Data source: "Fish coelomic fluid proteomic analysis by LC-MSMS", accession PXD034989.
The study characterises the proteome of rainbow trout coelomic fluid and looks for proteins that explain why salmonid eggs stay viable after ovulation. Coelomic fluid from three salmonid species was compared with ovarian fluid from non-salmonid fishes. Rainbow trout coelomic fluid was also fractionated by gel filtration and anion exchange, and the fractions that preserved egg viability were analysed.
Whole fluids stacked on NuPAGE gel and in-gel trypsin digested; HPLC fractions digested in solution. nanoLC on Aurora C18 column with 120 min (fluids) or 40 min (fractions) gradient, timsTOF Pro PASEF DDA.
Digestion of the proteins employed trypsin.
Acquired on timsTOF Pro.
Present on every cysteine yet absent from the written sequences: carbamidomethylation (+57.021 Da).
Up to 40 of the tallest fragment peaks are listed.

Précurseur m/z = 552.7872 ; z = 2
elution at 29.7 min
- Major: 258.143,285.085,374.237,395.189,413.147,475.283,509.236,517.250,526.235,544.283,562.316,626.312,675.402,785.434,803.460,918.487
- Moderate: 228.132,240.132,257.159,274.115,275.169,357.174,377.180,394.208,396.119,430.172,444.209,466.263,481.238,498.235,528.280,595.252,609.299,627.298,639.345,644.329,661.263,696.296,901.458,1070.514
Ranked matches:
- WDQLSTVQK	0.99
Chemical formula: C49H77N13O16 | Monoisotopic mass: 1103.5611 Da | Precursor error: -1.2 ppm | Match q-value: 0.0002 | Protein: Metalloproteinase inhibitor 3-like isoform X1 (LOC113054935, A0A6P6KW45) | Location: 121-129 | Neutral mass: 1103.560 Da | Order not fixed by the main ion series: Q8-K9
Marked peaks: 228.132 (internal VQ) | 257.159 (y2-18) | 258.143 (y2-17) | 274.115 (a2) | 275.169 (y2) | 357.174 (internal DQL) | 374.237 (y3) | 413.147 (b3-17) | 430.172 (b3) | 444.209 (internal DQLS) | 475.283 (y4) | 526.235 (b4-17) | 562.316 (y5) | 675.402 (y6) | 803.460 (y7) | 901.458 (y8-17) | 918.487 (y8)